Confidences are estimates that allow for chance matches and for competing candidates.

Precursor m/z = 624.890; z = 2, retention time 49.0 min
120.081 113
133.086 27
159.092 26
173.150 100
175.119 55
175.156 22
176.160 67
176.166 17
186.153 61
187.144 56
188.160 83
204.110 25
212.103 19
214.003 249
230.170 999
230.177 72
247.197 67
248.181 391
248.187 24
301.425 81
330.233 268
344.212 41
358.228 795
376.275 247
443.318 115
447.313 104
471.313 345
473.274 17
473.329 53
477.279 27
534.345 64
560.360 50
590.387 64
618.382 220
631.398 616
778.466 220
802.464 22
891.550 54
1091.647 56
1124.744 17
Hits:
1. (tmt)-QIFPSAK(tmt) 0.99
Calculated mass: 1247.7644 Da
Matched intensity: 71%
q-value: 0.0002
Source protein: Glutamate receptor ionotropic, delta-1 (Grid1, Q61627)
Protein positions: 283-289
Neutral mass: 1247.765 Da
Residues whose order the peaks leave open: none
Annotation: 120.081 (F immonium), 230.170 (tag ion), 330.233 (a1), 358.228 (b1), 376.275 (y1), 443.318 (a2), 447.313 (y2), 471.313 (b2), 534.345 (y3), 590.387 (a3), 618.382 (b3), 631.398 (y4), 778.466 (y5), 802.464 (b5), 891.550 (y6)

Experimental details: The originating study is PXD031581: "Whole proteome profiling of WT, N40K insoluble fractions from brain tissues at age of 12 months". Species sampled: Mus musculus. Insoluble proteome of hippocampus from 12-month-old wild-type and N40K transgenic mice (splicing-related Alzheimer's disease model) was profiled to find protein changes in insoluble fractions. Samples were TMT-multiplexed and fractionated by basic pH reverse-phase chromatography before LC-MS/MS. Sample details: run type: fraction series; material: hippocampus; time: 12 months of age; extract: RIPA-insoluble fraction (8 M urea, 2% SDS); tmt mix: wild type and N40K transgenic; fraction: 28. The protein sample was treated with trypsin for digestion. The instrument was Q Exactive HF, and the fragmentation method was HCD.